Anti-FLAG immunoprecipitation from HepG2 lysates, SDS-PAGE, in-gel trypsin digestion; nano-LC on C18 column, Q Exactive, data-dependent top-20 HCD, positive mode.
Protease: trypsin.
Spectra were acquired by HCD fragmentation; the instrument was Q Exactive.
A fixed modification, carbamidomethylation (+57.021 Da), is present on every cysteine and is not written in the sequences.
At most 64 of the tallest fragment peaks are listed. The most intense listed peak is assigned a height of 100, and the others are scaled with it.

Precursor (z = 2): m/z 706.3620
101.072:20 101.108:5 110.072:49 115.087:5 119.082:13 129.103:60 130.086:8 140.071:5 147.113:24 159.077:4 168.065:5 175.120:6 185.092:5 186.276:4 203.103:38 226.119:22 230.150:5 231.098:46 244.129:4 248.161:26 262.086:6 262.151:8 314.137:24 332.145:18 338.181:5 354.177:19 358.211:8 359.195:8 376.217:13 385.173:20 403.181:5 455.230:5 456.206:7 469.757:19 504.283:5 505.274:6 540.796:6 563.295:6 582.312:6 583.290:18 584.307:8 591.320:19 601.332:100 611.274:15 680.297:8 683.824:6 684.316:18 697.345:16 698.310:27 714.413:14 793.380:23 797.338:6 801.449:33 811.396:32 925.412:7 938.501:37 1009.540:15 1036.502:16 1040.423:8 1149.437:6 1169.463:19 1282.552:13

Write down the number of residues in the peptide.
It has 13 residues.

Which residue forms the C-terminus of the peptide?
Lysine (K).

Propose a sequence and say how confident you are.
1. TETAAHSLPQQTK, 99%

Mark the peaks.
601.332 = y5; 129.103 = y1-H2O; 110.072 = H immonium; 231.098 = b2; 203.103 = a2; 938.501 = y8; 801.449 = y7; 811.396 = b8; 698.310 = b7; 248.161 = y2; 314.137 = b3-H2O; 147.113 = y1; 793.380 = b8-H2O; 226.119 = internal PQ; 101.072 = Q immonium; 385.173 = b4-H2O; 469.757 = y8(2+); 354.177 = internal PQQ; 591.320 = y11(2+); 332.145 = b3; 1036.502 = b10; 1009.540 = y9; 611.274 = b6; 714.413 = y6; 376.217 = y3; 359.195 = y3-NH3; 358.211 = y3-H2O; 584.307 = y5-NH3; 680.297 = b7-H2O; 130.086 = y1-NH3; 456.206 = b5-H2O; 582.312 = y11-H2O(2+); 505.274 = y9(2+); 540.796 = y10(2+); 504.283 = y4; 338.181 = internal HSL; 101.108 = K immonium; 403.181 = b4; 230.150 = y2-H2O; 244.129 = internal TAA

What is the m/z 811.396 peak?
At m/z 811.396: b8, corresponding to the first 8 residues (TETAAHSL), charge 1+.